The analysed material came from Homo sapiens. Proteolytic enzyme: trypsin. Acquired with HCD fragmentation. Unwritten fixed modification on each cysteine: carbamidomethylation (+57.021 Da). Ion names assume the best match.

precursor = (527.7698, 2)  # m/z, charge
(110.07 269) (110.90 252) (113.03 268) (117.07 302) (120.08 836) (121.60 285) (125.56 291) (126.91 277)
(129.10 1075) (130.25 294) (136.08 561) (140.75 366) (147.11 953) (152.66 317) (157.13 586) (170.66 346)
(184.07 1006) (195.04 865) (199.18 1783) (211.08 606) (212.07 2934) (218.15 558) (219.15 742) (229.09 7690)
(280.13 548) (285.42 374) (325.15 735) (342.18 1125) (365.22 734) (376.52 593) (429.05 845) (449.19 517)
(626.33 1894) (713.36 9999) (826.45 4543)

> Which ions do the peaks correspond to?
y6: 713.36
b2: 229.09
y7: 826.45
b2-NH3: 212.07
y5: 626.33
b3: 342.18
y1-H2O: 129.10
y1: 147.11
imm(F): 120.08
b3-NH3: 325.15
y3: 365.22
b2-H2O: 211.08
y2: 218.15

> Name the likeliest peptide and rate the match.
#1 NNISNFFAK: very high

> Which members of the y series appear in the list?
y1, y2, y3, y5, y6 and y7.

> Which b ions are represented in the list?
b2 and b3.

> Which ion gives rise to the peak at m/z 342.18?
That's b3 at m/z 342.18, in other words the first 3 residues (NNI), charge 1+.